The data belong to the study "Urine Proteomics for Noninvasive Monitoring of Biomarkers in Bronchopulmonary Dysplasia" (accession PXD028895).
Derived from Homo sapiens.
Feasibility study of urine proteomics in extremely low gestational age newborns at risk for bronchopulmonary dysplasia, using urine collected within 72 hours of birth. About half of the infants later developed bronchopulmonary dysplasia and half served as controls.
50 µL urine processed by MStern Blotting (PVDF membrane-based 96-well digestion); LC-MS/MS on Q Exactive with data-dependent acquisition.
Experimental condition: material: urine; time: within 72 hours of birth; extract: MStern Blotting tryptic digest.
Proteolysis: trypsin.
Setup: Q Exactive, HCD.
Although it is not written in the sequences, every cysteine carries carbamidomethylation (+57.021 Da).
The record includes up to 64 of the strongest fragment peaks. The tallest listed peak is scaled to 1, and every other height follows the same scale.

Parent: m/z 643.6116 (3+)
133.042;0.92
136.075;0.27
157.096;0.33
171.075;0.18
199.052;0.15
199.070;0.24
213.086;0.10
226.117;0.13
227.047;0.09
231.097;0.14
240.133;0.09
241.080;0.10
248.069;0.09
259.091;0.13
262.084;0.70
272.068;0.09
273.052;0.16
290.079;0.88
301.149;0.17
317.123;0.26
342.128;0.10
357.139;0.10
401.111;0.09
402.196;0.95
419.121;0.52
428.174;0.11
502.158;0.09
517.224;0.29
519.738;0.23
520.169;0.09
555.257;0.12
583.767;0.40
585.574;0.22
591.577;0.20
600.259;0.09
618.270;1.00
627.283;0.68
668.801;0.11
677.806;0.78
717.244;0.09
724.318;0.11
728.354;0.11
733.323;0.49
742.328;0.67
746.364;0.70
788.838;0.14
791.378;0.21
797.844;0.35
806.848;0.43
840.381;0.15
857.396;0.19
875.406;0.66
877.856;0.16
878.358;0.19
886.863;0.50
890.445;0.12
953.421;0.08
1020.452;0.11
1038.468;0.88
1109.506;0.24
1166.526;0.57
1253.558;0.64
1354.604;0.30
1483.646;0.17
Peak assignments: 301.149 y3 | 402.196 y4 | 517.224 y5 | 618.270 y6 | 746.364 y7 | 875.406 y8 | 1038.468 y9 | 519.738 y9++ | 1109.506 y10 | 555.257 y10++ | 1166.526 y11 | 583.767 y11++ | 1253.558 y12 | 627.283 y12++ | 1354.604 y13 | 677.806 y13++ | 1483.646 y14 | 742.328 y14++ | 806.848 y15++ | 886.863 y16++ | 591.577 y16+++ | 157.096 b2 | 317.123 b3 | 600.259 y6-H2O | 728.354 y7-H2O | 857.396 y8-H2O | 1020.452 y9-H2O | 668.801 y13-H2O++ | 733.323 y14-H2O++ | 797.844 y15-H2O++ | 877.856 y16-H2O++ | 878.358 y16-NH3++ | 171.075 TD[Dehydrated]-CO internal | 199.070 TD[Dehydrated] internal | 213.086 ET-H2O internal | 231.097 ET internal | 241.080 EE-H2O internal | 259.091 EE internal | 262.084 CE-CO internal | 272.068 CE-H2O internal | 290.079 CE internal | 401.111 CEE-H2O internal | 419.121 CEE internal | 520.169 CEET internal | 133.042 imm(C(cam)) | 136.075 imm(Y)
Top candidate: GVCEETSGAYEKTDTD[Dehydrated]GK, probability 80%; or GVCEETSGAYEKTDT[Dehydrated]DGK, probability 5%; or something else, probability 15%